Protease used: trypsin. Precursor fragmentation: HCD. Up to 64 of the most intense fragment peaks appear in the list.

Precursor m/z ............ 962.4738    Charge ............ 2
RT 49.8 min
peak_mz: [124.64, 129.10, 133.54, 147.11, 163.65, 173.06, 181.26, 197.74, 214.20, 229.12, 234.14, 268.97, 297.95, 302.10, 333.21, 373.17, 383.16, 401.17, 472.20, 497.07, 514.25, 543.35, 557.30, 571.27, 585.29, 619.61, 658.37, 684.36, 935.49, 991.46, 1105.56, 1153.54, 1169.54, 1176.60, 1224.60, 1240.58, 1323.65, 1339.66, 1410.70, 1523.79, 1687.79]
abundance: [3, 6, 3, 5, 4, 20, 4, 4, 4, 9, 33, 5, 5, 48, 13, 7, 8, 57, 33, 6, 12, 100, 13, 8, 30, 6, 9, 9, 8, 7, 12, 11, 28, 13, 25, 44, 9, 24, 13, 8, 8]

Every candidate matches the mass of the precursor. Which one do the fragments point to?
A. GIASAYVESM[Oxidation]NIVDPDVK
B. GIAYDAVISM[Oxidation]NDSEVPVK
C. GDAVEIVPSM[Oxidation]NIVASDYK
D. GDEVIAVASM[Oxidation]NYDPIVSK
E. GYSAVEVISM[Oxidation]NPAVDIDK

The answer is D, GDEVIAVASM[Oxidation]NYDPIVSK. b and y ions matched: 1 for A, 2 for B, 7 for C, 17 for D and 1 for E.

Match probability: 99%
Ion assignments: 147.11 (y1) | 234.14 (y2) | 333.21 (y3) | 543.35 (y5) | 658.37 (y6) | 935.49 (y8) | 1169.54 (y10) | 1240.58 (y11) | 1339.66 (y12) | 1410.70 (y13) | 1523.79 (y14) | 173.06 (b2) | 302.10 (b3) | 401.17 (b4) | 514.25 (b5) | 585.29 (b6) | 684.36 (b7) | 129.10 (y1-H2O) | 1105.56 (y10-CH4SO) | 383.16 (b4-H2O) | 373.17 (a4) | 557.30 (a6) | 229.12 (int. EV)